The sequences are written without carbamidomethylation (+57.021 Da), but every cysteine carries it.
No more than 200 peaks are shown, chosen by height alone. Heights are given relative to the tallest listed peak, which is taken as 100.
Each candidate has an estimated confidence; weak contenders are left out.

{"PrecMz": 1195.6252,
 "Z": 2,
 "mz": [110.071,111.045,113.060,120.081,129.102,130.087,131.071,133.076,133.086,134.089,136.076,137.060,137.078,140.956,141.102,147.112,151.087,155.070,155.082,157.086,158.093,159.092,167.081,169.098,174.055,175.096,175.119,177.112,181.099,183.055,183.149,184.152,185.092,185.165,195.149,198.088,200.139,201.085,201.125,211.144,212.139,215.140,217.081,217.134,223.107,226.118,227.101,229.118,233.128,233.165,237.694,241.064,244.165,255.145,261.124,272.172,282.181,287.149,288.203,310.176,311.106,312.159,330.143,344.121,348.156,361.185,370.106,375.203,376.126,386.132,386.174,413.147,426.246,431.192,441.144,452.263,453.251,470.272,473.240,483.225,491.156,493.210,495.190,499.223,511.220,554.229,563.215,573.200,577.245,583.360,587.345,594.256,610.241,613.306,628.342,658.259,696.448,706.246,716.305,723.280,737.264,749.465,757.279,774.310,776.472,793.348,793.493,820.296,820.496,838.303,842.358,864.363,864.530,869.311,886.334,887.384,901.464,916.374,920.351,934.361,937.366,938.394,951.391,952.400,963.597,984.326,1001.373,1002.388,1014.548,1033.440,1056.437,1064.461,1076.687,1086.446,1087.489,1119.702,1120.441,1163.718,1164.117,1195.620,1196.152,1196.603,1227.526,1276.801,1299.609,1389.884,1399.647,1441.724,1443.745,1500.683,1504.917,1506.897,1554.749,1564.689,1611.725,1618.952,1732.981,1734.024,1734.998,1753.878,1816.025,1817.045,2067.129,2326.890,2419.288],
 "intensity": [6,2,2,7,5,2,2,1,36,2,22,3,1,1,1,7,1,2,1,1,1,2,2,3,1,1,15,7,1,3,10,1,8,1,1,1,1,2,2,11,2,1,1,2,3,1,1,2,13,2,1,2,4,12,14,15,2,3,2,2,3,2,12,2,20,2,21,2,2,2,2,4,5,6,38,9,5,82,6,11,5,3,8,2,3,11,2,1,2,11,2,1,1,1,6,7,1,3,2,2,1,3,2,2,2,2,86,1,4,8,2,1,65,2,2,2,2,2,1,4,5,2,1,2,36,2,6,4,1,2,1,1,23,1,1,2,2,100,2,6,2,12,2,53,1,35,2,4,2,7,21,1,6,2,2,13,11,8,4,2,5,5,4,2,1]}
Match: YPSYM[+15.9949]NNDLISLVAPLIPTPR (confidence 99%)
PTMs: oxidation on M5 | Chemical formula: C109H172N26O32S | Precursor mass error: +0.3 ppm | Explained intensity: 67% | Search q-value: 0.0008 | Residues the ladder does not order: Y1-P2, P18-T19
Matched peaks: {"136.08": "Y immonium", "137.08": "Y immonium isotope", "141.10": "AP-CO internal", "158.09": "y1-NH3", "167.08": "PS-H2O internal", "169.10": "AP internal", "175.12": "y1", "183.15": "PL-CO internal", "184.15": "PL-CO internal isotope", "185.09": "PS internal", "201.13": "IS internal", "211.14": "PL internal", "229.12": "DL internal", "233.13": "a2", "255.15": "y2-NH3", "261.12": "b2", "272.17": "y2", "282.18": "APL internal", "311.11": "YM[+15.9949] internal", "330.14": "b3-H2O", "344.12": "NND internal", "348.16": "b3", "376.13": "M[+15.9949]NN internal", "452.26": "y4-H2O", "453.25": "y4-NH3", "470.27": "y4", "483.23": "a4", "491.16": "M[+15.9949]NND internal", "493.21": "b4-H2O", "495.19": "PSYM[+15.9949] internal", "511.22": "b4", "583.36": "y5", "594.26": "b5-CH4SO", "658.26": "b5", "696.45": "y6", "723.28": "PSYM[+15.9949]NN internal", "776.47": "y7-NH3", "793.49": "y7", "864.53": "y8", "869.31": "b7-NH3", "886.33": "b7", "937.37": "b8-CH4SO", "963.60": "y9", "1001.37": "b8", "1076.69": "y10", "1163.72": "y11", "1195.62": "p(2+)", "1227.53": "b10", "1276.80": "y12", "1389.88": "y13", "1504.92": "y14", "1618.95": "y15", "1732.98": "y16", "1816.03": "y17-CH4SO"}

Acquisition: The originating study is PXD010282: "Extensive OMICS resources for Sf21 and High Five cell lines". Organisms in this study: Spodoptera frugiperda and Trichoplusia ni. Recorded for this sample: strain: Sf21; material: cells; extract: tryptic peptides, high pH reversed-phase prefractionated; method: MaxQuant Andromeda peak list, HCD FTMS. Proteolysis: trypsin. Processing: isotope clusters collapsed and converted to charge 1; other peaks left as measured.